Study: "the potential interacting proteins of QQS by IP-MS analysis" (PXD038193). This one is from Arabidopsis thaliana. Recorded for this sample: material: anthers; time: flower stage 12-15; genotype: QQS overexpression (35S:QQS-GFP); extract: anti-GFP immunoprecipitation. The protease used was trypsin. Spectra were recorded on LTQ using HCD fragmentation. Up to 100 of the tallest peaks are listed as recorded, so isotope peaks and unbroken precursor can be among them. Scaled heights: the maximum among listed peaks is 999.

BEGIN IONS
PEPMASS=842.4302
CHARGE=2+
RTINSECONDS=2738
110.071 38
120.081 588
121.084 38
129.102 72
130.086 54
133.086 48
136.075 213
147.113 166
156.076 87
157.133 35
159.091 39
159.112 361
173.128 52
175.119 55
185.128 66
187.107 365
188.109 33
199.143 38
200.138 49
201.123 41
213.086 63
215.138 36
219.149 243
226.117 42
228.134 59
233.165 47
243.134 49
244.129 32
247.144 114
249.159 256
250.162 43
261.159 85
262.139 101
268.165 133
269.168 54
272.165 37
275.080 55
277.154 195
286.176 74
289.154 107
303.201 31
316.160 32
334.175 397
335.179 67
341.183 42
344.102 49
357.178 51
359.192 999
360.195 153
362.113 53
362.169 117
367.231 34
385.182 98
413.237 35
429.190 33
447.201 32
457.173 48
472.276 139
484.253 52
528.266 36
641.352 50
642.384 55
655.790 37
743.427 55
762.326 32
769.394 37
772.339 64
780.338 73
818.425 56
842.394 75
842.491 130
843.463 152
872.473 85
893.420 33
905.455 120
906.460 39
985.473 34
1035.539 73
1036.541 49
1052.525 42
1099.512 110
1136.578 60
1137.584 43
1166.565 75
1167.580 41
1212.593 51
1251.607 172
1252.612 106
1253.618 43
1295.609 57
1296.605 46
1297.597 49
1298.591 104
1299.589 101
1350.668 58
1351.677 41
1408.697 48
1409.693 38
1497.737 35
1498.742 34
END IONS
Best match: SVFVDTYETGLIPDK
Posterior probability: 99%
Molecular formula: C77H118N16O26 | Monoisotopic mass: 1682.8403 Da | Intensity explained: 57% | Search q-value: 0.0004 | Precursor neutral mass: 1682.846 Da
Peak identities: 359.192 [y3], 120.081 [imm(F)], 334.175 [b3], 187.107 [b2], 159.112 [a2], 219.149 [int. VF-CO], 136.075 [imm(Y)], 1251.607 [y11], 147.113 [y1], 360.195 [y3 isotope], 472.276 [y4], 362.169 [int. FVD], 247.144 [int. VF], 1252.612 [y11 isotope], 262.139 [y2], 872.473 [y8], 1035.539 [y9], 129.102 [y1-H2O], 335.179 [b3 isotope], 213.086 [int. PD], 1136.578 [y10], 1350.668 [y12], 642.384 [y6], 743.427 [y7], 130.086 [y1-NH3], 1212.593 [b11], 1036.541 [y9 isotope], 1253.618 [y11 2nd isotope], 1137.584 [y10 isotope], 341.183 [y3-H2O], 1351.677 [y12 isotope], 121.084 [imm(F) isotope], 1497.737 [y13], 1498.742 [y13 isotope], 188.109 [b2 isotope], 316.160 [b3-H2O], 244.129 [y2-H2O]